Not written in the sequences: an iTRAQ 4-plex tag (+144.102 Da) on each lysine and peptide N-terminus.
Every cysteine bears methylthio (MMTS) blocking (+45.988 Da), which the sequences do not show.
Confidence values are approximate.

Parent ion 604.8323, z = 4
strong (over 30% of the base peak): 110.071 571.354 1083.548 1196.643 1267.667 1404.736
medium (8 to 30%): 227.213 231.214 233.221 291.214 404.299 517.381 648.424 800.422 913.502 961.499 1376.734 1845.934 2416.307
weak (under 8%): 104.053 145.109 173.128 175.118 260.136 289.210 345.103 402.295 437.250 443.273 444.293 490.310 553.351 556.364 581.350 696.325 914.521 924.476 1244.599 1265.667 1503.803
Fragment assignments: 110.07 = imm H | 145.11 = intact tag | 175.12 = y_1 | 260.14 = b_1 | 553.35 = y_5-H2O | 571.35 = y_5 | 800.42 = y_7 | 913.50 = y_8 | 1083.55 = b_8 | 1196.64 = b_9 | 1267.67 = b_10 | 1376.73 = a_11 | 1404.74 = b_11 | 1503.80 = b_12 | 1845.93 = b_15 | 2416.31 = precursor
Leading candidate: DIIDRNPDLAHVLNDPSVLR
Certainty: 0.90
Elemental formula: C102[13C]3H174N31[15N]O33; Theoretical neutral mass: 2415.2992 Da; Precursor error: +0.4 ppm; Intensity explained: 71%; Bond coverage: 9 of 19; Measured neutral mass: 2415.300 Da; Order taken from the database: I2-D8, N14-D15, P16-L19

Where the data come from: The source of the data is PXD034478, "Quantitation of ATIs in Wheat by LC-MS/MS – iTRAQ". The study's record names Triticum aestivum and Triticum turgidum subsp. durum. Sample conditions: material: wholemeal flour (grain); extract: total extractable protein (50% 1-propanol, Tris-HCl, DTT), tryptic peptides; itraq mix: control cultivar (114, 116) and ATI-silenced line (115, 117). Proteins were digested with trypsin. Instrument: Q Exactive HF.